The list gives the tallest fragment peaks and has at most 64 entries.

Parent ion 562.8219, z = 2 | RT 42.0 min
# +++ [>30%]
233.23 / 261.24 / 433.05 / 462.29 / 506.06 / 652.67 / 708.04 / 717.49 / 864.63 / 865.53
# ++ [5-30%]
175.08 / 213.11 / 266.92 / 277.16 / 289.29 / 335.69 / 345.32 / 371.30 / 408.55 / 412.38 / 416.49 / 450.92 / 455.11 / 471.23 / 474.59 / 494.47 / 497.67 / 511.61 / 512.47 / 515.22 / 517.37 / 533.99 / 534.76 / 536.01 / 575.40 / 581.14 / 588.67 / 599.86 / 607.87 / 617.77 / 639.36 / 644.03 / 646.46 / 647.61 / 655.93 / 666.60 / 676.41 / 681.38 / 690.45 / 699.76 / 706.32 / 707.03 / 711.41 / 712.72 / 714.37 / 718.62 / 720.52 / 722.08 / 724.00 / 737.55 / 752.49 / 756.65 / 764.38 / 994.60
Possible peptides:
1. IFFAEEIKK [99%]
Modifications: none
Molecular formula: C55H85N11O14
Monoisotopic mass: 1123.6277 Da
Intensity explained: 38%
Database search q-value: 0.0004
Neutral mass: 1123.629 Da
Order not shown by the fragments: I1-F2, I7-K9
Interpreted peaks:
a2 233.23
b2 261.24
y3-NH3 371.30
y7^2+ 433.05
y4 517.37
y5 646.46
y5 isotope 647.61
y6 717.49
y6 isotope 718.62
b6 737.55
y7 864.63
y7 isotope 865.53
y8-NH3 994.60

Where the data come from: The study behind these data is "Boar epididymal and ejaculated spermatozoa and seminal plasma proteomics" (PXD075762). Sample organism: Sus scrofa domesticus. SDS protein extraction, SDS-PAGE (4-20%) cut into 20 bands, in-gel digestion, C18 zip-tip cleanup; nanoLC (PepMap C18 50 cm, 90 min gradient) on LTQ Orbitrap Velos, positive DDA top-20 CID. Recorded for this sample: strain: Pietrain; material: epididymal spermatozoa; health: mature fertile; fraction: gel band 15; extract: SDS extraction, SDS-PAGE in-gel tryptic digest. Proteolysis was carried out with trypsin. Fragmentation was carried out by CID, with LTQ Orbitrap Velos as the instrument. Fragment masses are of low resolution, good to about 0.5 m/z.